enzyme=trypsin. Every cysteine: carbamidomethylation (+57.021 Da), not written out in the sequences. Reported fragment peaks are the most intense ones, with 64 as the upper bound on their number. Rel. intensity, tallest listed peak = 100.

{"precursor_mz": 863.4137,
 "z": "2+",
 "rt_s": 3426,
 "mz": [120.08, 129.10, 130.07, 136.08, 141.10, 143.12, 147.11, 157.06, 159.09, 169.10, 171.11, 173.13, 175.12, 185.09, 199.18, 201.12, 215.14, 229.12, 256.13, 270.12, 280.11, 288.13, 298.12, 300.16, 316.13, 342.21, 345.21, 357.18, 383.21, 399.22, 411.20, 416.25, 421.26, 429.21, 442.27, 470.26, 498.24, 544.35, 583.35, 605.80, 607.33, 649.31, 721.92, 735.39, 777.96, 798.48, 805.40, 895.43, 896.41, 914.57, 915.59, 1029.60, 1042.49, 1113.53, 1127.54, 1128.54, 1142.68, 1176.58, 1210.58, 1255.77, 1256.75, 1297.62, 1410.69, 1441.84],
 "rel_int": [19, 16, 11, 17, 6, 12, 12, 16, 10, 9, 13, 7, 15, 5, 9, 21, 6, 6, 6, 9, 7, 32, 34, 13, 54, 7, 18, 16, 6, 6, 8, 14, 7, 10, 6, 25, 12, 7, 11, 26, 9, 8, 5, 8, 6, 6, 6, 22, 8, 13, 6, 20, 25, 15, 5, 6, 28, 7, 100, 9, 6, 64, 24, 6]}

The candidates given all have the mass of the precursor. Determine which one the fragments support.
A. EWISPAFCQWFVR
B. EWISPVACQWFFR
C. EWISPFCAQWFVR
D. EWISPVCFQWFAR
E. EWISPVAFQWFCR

The answer is A.

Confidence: 0.99
Peak identities:
1210.58  y9
1297.62  y10
316.13  b2
298.12  b2-H2O
288.13  a2
605.80  y9^2
1042.49  y7
1410.69  y11
895.43  y6
201.12  internal-IS
120.08  Imm-F
1113.53  y8
175.12  y1
498.24  b4-H2O
159.09  Imm-W
429.21  b3
607.33  y4
169.10  internal-PA
649.31  y10^2
735.39  y5
411.20  b3-H2O
421.26  y3
173.13  internal-IS-CO
141.10  internal-PA-CO
256.13  internal-SPA
185.09  internal-SP
Probably mixed in: GIIDAILDGSILKAPTK, 2+, precursor 863.01. Ions: y1 147.11, b2 171.11, y3 345.21, b4 399.22, y4 416.25, b5 470.26, y5 544.35, b6 583.35, y9 914.57, y10 1029.60, y11 1142.68, y14 1441.84